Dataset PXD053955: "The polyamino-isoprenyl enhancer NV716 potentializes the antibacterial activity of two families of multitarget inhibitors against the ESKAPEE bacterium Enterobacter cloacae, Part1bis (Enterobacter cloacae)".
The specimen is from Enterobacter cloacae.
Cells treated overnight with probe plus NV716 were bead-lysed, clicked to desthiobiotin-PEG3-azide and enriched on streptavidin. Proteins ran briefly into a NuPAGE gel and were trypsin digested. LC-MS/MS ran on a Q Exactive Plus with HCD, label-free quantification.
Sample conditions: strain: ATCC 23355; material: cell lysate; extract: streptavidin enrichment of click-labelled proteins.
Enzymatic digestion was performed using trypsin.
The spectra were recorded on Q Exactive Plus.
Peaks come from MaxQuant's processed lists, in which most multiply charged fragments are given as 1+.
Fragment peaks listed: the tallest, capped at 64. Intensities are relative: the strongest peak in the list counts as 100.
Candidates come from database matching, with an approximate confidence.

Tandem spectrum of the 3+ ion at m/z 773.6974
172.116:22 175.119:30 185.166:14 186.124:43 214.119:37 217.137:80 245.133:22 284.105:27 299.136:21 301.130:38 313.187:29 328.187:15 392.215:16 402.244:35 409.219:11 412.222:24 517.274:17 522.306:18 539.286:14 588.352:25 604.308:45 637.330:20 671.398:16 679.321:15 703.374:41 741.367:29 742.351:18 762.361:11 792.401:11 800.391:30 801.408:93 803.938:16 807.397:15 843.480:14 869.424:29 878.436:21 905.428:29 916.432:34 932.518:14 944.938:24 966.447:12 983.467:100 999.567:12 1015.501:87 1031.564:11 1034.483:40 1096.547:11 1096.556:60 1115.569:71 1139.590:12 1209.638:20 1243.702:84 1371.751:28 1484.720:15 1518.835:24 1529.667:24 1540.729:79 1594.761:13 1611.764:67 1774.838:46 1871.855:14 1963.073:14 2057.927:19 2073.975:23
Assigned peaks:
- 175.12: y_1
- 217.14: a_2
- 245.13: b_2
- 402.24: y_3
- 517.27: y_4
- 604.31: y_5
- 741.37: y_6
- 742.35: y_12(2+)
- 762.36: y_13-NH3(2+)
- 869.42: y_7
- 944.94: y_16(2+)
- 966.45: y_8-NH3
- 983.47: y_8
- 1096.55: y_9
- 1209.64: y_10
- 1540.73: y_13
- 1594.76: y_14-NH3
- 1611.76: y_14
- 1774.84: y_15
- 1871.86: y_16-NH3
- 2057.93: y_17-NH3
Sequence: MIWNYAGNC[+57.0215]LINQHSDINR
Chance of being right: 99%
Modifications: carbamidomethylation on C9 | Elemental formula: C99H151N31O30S2 | Calculated mass: 2318.0685 Da | Precursor error: +0.8 ppm | Cleavages seen: 15 of 18 | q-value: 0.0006 | Species: Enterobacter cloacae | Precursor neutral mass: 2318.070 Da | Residues whose order the peaks leave open: M1-I2, N8-C9, I17-N18